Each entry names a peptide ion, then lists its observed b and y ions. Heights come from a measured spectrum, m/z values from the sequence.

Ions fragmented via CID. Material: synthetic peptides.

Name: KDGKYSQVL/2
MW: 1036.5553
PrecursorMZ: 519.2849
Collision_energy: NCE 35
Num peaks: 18
231.170 8 y2
244.129 4 b2
296.658 4 b5^2
301.151 4 b3
340.174 2 b6^2
359.229 4 y3
404.203 8 b7^2
429.246 10 b4
446.261 31 y4
453.738 100 b8^2
455.237 8 y8^2
592.309 8 b5
609.324 4 y5
679.341 10 b6
794.441 23 y7
807.400 19 b7
906.468 6 b8
909.468 65 y8

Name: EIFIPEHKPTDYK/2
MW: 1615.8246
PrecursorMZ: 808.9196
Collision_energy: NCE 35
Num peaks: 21
243.134 5 b2
310.176 15 y2
390.202 19 b3
503.286 4 b4
557.780 15 y9^2
596.822 1 b10^2
614.322 7 y10^2
623.304 16 y5
687.856 10 y11^2
729.382 2 b6
735.867 4 b12^2
744.398 16 y12^2
751.398 6 y6
866.441 3 b7
888.457 7 y7
994.536 7 b8
1017.500 2 y8
1114.553 100 y9
1227.637 3 y10
1307.663 24 b11
1374.705 3 y11

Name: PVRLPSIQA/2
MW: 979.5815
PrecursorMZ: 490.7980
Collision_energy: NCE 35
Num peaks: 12
197.128 2 b2
218.114 6 y2
331.198 1 y3
353.230 2 b3
382.245 5 b7^2
446.274 100 b8^2
466.314 5 b4
515.282 4 y5
628.366 2 y6
650.398 3 b6
763.482 26 b7
784.468 3 y7

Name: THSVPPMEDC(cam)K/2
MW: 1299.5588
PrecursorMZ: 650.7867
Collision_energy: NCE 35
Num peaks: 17
239.114 22 b2
307.143 9 y2
326.146 8 b3
422.170 2 y3
425.214 18 b4
522.267 3 b5
551.213 2 y4
600.263 5 y10^2
619.320 6 b6
750.360 1 b7
779.306 3 y6
876.359 100 y7
879.403 2 b8
975.427 15 y8
994.430 8 b9
1062.459 42 y9
1154.460 2 b10

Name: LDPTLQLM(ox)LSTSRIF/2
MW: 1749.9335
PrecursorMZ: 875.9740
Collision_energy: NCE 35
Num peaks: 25
279.170 1 y2
427.219 2 b4
435.271 6 y3
522.303 10 y4
540.303 8 b5
623.351 29 y5
668.361 9 b6
710.383 28 y6
736.893 64 b13^2
761.919 100 y13^2
781.445 8 b7
793.435 78 b14^2
819.432 3 y14^2
823.467 10 y7
928.481 7 b8
970.503 10 y8
1041.565 13 b9
1083.587 14 y9
1128.597 8 b10
1211.645 17 y10
1229.645 2 b11
1316.677 2 b12
1324.729 3 y11
1472.778 4 b13
1522.830 1 y13

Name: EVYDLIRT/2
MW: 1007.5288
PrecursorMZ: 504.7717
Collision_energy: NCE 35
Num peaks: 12
229.118 23 b2
276.167 100 y2
389.251 51 y3
390.716 31 y6^2
392.182 22 b3
440.250 10 y7^2
445.243 19 b7^2
617.362 17 y5
620.293 5 b5
733.377 8 b6
780.425 25 y6
889.478 6 b7

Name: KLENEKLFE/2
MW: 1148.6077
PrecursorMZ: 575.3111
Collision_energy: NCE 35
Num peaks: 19
242.186 6 b2
243.140 1 b4^2
295.129 54 y2
371.229 12 b3
390.200 2 y6^2
408.213 6 y3
428.250 9 b7^2
485.272 6 b4
501.785 100 b8^2
511.264 15 y8^2
536.308 12 y4
614.314 17 b5
665.350 6 y5
742.409 33 b6
779.393 18 y6
855.493 50 b7
908.436 32 y7
1002.562 7 b8
1021.520 36 y8

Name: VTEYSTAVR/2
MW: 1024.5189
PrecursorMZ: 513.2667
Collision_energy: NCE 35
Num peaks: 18
175.119 8 y1
201.123 29 b2
267.156 1 y5^2
274.187 10 y2
330.166 9 b3
345.224 13 y3
413.209 8 y7^2
446.272 21 y4
463.733 25 y8^2
493.229 20 b4
533.304 47 y5
580.261 5 b5
681.309 2 b6
696.367 63 y6
752.346 2 b7
825.410 100 y7
851.415 5 b8
926.458 11 y8

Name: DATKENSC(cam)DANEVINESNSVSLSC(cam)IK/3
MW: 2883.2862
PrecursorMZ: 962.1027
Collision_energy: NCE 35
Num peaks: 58
416.214 3 b4
420.228 19 y3
447.242 1 y8^2
507.260 62 y4
511.198 2 b9^2
545.257 3 b5
546.717 2 b10^2
547.779 2 y10^2
603.738 4 b11^2
612.300 1 y11^2
620.344 20 y5
659.299 18 b6
668.260 32 b12^2
669.322 11 y12^2
707.376 100 y6
717.794 32 b13^2
725.864 7 y13^2
746.332 6 b7
774.336 21 b14^2
775.398 7 y14^2
806.444 27 y7
831.357 8 b15^2
839.919 5 y15^2
893.476 32 y8
895.879 28 b16^2
896.941 32 y16^2
906.362 11 b8
932.459 7 y17^2
939.395 19 b17^2
996.416 13 b18^2
1007.519 26 y9
1021.389 10 b9
1039.932 25 b19^2
1069.988 2 y19^2
1089.466 44 b20^2
1092.426 11 b10
1094.551 47 y10
1113.504 7 y20^2
1132.982 15 b21^2
1170.526 4 y21^2
1189.524 49 b22^2
1206.469 13 b11
1223.594 26 y11
1233.040 14 b23^2
1235.047 4 y22^2
1299.094 3 y23^2
1313.056 10 b24^2
1335.512 11 b12
1337.637 47 y12
1349.618 2 y24^2
1369.598 32 b25^2
1434.580 25 b13
1450.721 24 y13
1547.664 18 b14
1549.789 10 y14
1661.707 2 b15
1678.832 1 y15
1790.750 2 b16

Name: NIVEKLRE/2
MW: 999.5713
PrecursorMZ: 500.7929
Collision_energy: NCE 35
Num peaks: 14
228.134 26 b2
273.174 4 y4^2
304.162 9 y2
327.203 17 b3
337.695 2 y5^2
387.229 50 y6^2
417.246 19 y3
427.266 23 b7^2
443.771 17 y7^2
456.245 15 b4
545.341 25 y4
674.383 53 y5
697.424 4 b6
773.452 100 y6